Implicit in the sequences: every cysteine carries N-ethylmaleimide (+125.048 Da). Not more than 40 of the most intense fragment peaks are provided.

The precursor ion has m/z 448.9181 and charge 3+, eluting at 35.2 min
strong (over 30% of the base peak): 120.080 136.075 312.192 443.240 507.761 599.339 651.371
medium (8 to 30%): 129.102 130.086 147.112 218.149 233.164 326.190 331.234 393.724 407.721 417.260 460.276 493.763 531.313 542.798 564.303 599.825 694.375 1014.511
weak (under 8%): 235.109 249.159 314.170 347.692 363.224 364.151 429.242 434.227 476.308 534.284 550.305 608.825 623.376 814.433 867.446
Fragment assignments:
147.112,y1
218.149,y2
331.234,y3
460.276,y4
531.313,y5
694.375,y6
347.692,y6++
542.798,y9++
599.339,y10++
417.260,b3
651.371,b5
326.190,b5++
814.433,b6
407.721,b6++
443.240,b7++
1014.511,b8
507.761,b8++
564.303,b9++
599.825,b10++
129.102,y1-H2O
130.086,y1-NH3
534.284,y9-NH3++
233.164,a2
623.376,a5
235.109,int. YA
314.170,int. AEL
364.151,int. YAE
120.080,imm F
136.075,imm Y
Candidates, best first:
1. FLRPHYAELAK, 99%
Calculated mass: 1343.7350 Da; Mass error: -1.9 ppm; Bond coverage: 9 of 10; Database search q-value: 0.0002; Precursor neutral mass: 1343.732 Da

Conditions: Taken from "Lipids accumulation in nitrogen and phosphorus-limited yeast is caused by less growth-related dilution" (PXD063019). Organisms in this study: Yarrowia lipolytica and Rhodotorula toruloides. The sample: strain: IFO0880; material: cells; method: label-free data-dependent acquisition, Orbitrap Fusion Lumos. The peptides result from digestion with trypsin. Fragmentation was done with HCD.